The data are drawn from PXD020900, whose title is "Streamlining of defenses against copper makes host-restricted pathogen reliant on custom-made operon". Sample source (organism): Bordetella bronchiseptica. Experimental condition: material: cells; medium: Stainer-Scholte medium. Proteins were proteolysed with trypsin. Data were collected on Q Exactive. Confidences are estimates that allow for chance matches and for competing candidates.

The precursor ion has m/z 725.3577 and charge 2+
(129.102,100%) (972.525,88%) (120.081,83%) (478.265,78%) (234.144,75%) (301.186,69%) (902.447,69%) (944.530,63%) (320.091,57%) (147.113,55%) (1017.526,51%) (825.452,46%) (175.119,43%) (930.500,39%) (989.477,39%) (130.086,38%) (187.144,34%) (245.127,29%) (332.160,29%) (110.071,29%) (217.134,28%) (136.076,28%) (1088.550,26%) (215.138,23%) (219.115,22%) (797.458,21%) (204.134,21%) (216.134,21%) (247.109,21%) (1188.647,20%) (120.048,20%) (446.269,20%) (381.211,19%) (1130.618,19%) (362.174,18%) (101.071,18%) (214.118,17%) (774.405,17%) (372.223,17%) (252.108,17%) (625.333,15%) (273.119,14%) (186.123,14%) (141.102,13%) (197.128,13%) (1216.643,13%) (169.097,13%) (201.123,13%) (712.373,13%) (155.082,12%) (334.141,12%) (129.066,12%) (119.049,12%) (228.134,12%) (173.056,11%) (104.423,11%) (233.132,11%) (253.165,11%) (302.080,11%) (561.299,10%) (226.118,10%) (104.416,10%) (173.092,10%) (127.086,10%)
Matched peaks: y1 = 175.119; y4 = 446.269; y5 = 561.299; y7 = 774.405; y9 = 930.500; y10 = 1017.526; y11 = 1130.618; b2 = 173.056; b3 = 320.091; b3-18 = 302.080
First choice: DGM(+15.99)LSGVNVDATVR
Estimated confidence: good
Molecular formula: C58H100N18O23S
Intensity explained: 15%
Backbone bonds with an ion: 8 of 13
Residues whose order the peaks leave open: D1-G2, G6-V7, N8-V9, A11-V13
Probable second peptide in the scan: LREQQGLFPFSK [z=2] - y1 = 147.113; y2 = 234.144; y3 = 381.211; y4 = 478.265; y5 = 625.333; b6 = 712.373; b7 = 825.452; b8 = 972.525; b10 = 1216.643